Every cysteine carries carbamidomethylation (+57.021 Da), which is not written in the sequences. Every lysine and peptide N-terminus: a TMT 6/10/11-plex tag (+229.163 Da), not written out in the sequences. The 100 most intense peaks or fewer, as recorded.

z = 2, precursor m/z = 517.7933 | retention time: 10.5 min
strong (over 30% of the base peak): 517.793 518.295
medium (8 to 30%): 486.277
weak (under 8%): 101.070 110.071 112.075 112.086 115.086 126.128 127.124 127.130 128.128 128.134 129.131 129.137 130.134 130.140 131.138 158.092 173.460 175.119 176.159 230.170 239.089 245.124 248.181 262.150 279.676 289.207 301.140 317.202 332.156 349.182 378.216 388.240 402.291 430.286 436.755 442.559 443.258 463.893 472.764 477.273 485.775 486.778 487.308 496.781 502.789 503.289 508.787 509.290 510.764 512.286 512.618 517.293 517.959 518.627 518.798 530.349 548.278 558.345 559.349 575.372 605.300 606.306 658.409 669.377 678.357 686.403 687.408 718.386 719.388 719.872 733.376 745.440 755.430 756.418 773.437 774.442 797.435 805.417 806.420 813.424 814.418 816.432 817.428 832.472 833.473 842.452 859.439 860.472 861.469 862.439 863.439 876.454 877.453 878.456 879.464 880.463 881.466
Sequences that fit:
  SLGAQSSR, 0.99
Modified residues: only the fixed ones; Molecular formula: C39[13C]4H76N13[15N]O15; Calculated mass: 1033.5719 Da; Error: +0.1 ppm; Bonds covered: 7 of 7; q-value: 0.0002
Assignments: imm. Q (101.070); imm. R-NH3 (112.086); reporter (126.128); reporter (127.124); reporter (127.130); reporter (128.128); reporter (128.134); reporter (129.131); reporter (129.137); reporter (130.134); reporter (130.140); reporter (131.138); y1-NH3 (158.092); y1 (175.119); tag ion (230.170); y2-NH3 (245.124); y2 (262.150); a1 (289.207); b1 (317.202); y3-NH3 (332.156); y3 (349.182); a2 (402.291); b2 (430.286); b3 (487.308); precursor-H2O++ (508.787); precursor-H2O++ iso1 (509.290); precursor++ (517.793); precursor++ iso1 (518.295); precursor++ iso2 (518.798); a4 (530.349); y5 (548.278); b4 (558.345); b4 iso1 (559.349); y6 (605.300); y6 iso1 (606.306); a5 (658.409); b5-NH3 (669.377); b5 (686.403); b5 iso1 (687.408); y7 (718.386); y7 iso1 (719.388); a6 (745.440); b6-H2O (755.430); b6 (773.437); b6 iso1 (774.442); a7 (832.472); a7 iso1 (833.473); b7-H2O (842.452); b7 (860.472); b7 iso1 (861.469)

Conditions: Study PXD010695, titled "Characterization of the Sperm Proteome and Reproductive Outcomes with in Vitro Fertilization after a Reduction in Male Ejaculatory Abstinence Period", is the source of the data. Species: Homo sapiens. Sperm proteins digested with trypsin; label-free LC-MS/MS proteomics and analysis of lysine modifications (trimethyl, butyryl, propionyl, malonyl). Conditions of this sample: material: sperm from semen; clinical group: normal. The enzyme used for digestion was trypsin. MS instrument: Orbitrap Fusion | fragmentation: HCD.